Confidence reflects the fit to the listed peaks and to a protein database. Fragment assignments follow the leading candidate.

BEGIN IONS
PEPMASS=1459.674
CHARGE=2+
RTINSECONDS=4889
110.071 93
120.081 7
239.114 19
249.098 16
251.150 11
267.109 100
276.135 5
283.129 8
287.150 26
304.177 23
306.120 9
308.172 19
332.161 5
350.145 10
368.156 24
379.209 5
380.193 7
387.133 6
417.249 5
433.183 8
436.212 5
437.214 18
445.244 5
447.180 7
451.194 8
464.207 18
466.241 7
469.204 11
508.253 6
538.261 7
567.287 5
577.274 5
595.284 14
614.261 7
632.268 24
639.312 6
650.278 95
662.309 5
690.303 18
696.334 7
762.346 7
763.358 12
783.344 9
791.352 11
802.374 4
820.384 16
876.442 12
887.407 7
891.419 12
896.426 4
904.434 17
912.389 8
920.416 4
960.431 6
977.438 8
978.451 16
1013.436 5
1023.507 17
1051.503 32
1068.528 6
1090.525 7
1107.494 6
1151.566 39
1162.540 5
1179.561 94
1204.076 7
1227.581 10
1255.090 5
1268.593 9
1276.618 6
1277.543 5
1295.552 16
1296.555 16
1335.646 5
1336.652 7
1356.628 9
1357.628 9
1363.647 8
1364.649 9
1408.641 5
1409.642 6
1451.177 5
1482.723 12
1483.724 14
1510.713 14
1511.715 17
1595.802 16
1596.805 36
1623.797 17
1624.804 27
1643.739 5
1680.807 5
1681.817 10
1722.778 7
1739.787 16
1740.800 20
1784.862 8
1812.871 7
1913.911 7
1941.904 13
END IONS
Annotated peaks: immonium H at 110.071, immonium F at 120.081, internal HE-CO at 239.114, internal HE-H2O at 249.098, internal IH at 251.150, internal HE at 267.109, internal FQ at 276.135, y2 at 283.129, b2-NH3 at 287.150, b2 at 304.177, internal GIH at 308.172, internal PSF at 332.161, internal HET-H2O at 350.145, internal HET at 368.156, internal AGIH at 379.209, internal IHE at 380.193, internal C(cam)PE at 387.133, a3 at 436.212, internal GIHE at 437.214, internal PSFI at 445.244, b3-NH3 at 447.180, b3 at 464.207, internal HETT at 469.204, y5-H2O at 632.268, y5 at 650.278, a5 at 662.309, b5 at 690.303, y6 at 763.358, b6 at 791.352, y7-H2O at 802.374, y7 at 820.384, a7 at 876.442, b7-NH3 at 887.407, y8 at 891.419, b7 at 904.434, y9 at 978.451, a8 at 1023.507, b8 at 1051.503, y10 at 1107.494, a9 at 1151.566, b9-NH3 at 1162.540, b9 at 1179.561, b10 at 1276.618, y12-H2O at 1277.543, y12 at 1295.552, y12 M+1 at 1296.555, a11 at 1335.646, a11 M+1 at 1336.652, b11 at 1363.647, b11 M+1 at 1364.649, y13 at 1408.641, y13 M+1 at 1409.642, p-NH3++ at 1451.177, a12 at 1482.723, a12 M+1 at 1483.724, b12 at 1510.713, b12 M+1 at 1511.715, a13 at 1595.802, b13 at 1623.797, b13 M+1 at 1624.804, b14 at 1680.807, b14 M+1 at 1681.817, y16 at 1739.787, y16 M+1 at 1740.800
Peptide call: FRC(cam)PETLFQPSFIGMESAGIHETTY, confident
Formula: C131H192N32O40S2; Theoretical neutral mass: 2917.3415 Da; Cleavages seen: 19 of 24; Residues whose order the peaks leave open: F1-R2, P4-E5, H21-T23, T24-Y25

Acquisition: Organism(s): Homo sapiens. Experimental condition: clinical group: histologically normal; time: adult; material: rectum; extract: basic reversed-phase peptide fractionation; method: basic reversed-phase fractionation, LTQ Orbitrap Elite; fraction: 01. Fragmentation mode: HCD.